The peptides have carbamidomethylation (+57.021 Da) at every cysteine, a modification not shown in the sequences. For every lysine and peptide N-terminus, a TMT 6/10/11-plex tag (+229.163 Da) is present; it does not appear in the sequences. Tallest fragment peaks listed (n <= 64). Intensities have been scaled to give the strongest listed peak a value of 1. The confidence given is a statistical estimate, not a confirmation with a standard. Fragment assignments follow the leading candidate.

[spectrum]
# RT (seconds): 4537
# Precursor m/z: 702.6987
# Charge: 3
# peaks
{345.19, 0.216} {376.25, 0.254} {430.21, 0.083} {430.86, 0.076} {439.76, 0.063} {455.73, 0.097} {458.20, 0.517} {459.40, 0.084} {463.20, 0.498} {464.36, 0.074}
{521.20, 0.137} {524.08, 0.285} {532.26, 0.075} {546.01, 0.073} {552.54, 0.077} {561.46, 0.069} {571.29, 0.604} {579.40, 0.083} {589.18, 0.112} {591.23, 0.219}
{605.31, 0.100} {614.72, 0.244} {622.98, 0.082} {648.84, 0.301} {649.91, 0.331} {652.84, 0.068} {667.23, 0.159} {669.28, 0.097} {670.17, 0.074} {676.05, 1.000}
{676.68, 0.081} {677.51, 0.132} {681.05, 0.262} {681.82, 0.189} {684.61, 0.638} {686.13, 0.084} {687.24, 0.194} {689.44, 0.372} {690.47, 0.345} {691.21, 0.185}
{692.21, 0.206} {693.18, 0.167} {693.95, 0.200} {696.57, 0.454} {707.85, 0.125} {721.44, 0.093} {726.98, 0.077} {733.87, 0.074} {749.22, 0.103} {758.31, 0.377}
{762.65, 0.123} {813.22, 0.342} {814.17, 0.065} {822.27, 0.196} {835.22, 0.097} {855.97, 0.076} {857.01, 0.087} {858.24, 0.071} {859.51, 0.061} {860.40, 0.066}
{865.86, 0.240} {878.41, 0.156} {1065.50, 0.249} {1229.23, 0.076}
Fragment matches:
y(1)	376.25
y(2)	463.20
y(3)	591.23
y(4)	692.21
y(6)	878.41
y(6)++	439.76
y(7)++	521.20
b(3)	605.31
b(5)	835.22
b(7)	1065.50
b(8)++	614.72
b(10)++	707.85
b(11)++	758.31
b(12)++	822.27
y(6)-H2O	860.40
b(2)-H2O	458.20
b(12)-H2O++	813.22
b(13)++ or y(13)++	865.86
precursor-H2O+++	696.57
y(2) iso1	464.36
Ranking:
- FVEVMTEYN[Deamidated]ATQSK 95%
Mods: deamidation on N9
Precursor mass error: -0.7 ppm
Intensity explained: 37%
Stretches of unproven order: F1-E3, V4-M5, T6-E7, N9-A10

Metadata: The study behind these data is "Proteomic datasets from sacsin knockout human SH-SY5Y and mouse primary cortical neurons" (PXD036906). organism=Mus musculus. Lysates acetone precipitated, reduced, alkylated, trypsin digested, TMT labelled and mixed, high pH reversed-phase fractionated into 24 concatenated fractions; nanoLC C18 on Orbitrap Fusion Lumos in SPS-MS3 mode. Protease for the digest: trypsin. Peptides were fragmented with CID. Fragment tolerance: 0.5 m/z.